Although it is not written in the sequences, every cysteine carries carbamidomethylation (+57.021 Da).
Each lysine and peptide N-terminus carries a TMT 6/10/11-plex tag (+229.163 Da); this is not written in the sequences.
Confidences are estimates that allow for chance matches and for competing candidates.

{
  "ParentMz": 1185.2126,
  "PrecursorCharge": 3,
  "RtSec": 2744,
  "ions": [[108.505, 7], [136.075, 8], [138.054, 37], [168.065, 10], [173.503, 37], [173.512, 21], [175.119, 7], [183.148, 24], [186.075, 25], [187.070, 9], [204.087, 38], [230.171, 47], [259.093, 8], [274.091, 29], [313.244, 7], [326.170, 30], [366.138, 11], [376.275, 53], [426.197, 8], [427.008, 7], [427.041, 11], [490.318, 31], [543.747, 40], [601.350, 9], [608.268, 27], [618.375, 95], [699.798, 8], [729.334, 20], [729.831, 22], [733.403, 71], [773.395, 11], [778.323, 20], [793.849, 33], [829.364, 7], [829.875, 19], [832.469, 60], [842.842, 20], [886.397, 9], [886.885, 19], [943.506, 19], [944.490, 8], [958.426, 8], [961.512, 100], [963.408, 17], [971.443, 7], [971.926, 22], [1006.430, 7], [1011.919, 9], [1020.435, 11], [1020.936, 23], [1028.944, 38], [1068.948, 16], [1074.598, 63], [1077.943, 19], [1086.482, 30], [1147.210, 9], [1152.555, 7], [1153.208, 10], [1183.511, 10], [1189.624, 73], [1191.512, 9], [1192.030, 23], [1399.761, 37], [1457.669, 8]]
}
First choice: EREES[Phospho]EDELEEANGNNPIDIEVDQNK
Confidence in the match: confident
Mods: phosphorylation on S5 | Elemental formula: C137[13C]8H232N37[15N]2O62P | Monoisotopic mass: 3552.6147 Da | Mass error: +0.4 ppm | Cleavages seen: 12 of 25 | Source protein: REST corepressor 1 (RCOR1, Q9UKL0) | Residues whose order the peaks leave open: E1-E4, S5-E10, A12-N16, P17-I18
Peak identities: 376.28 [y1] | 490.32 [y2] | 618.38 [y3] | 733.40 [y4] | 832.47 [y5] | 961.51 [y6] | 1074.60 [y7] | 1189.62 [y8] | 1399.76 [y10] | 773.40 [b4] | 778.32 [b10^2] | 842.84 [b11^2] | 1077.94 [b16^2] | 601.35 [y3-NH3] | 943.51 [y6-H2O] | 944.49 [y6-NH3] | 1086.48 [b7-H3PO4] | 543.75 [b7-H3PO4^2] | 608.27 [b8-H3PO4^2] | 1457.67 [b10-H3PO4] | 729.33 [b10-H3PO4^2] | 793.85 [b11-H3PO4^2] | 829.36 [b12-H3PO4^2] | 886.40 [b13-H3PO4^2] | 971.93 [b15-H3PO4^2] | 1028.94 [b16-H3PO4^2] | 1152.56 [prec-H3PO4^3] | 259.09 [int. EE] | 326.17 [int. PID] | 230.17 [cleaved tag] | 729.83 [b10-H3PO4^2 13C]

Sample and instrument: The material is from Homo sapiens. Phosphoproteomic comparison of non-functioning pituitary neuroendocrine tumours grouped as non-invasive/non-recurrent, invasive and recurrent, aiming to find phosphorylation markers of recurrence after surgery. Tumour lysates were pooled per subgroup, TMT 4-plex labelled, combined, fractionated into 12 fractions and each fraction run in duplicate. Sample conditions: material: pituitary tumour tissue; clinical group: non-functioning pituitary tumour; extract: TiO2 phosphopeptide enrichment; tmt channels: non-invasive/non-recurrent (126), invasive (127, 129), recurrent (130); fraction: bRPLC fraction 12. Digestion of the proteins employed trypsin. The fragmentation method was HCD, and the measurements were made on LTQ Orbitrap.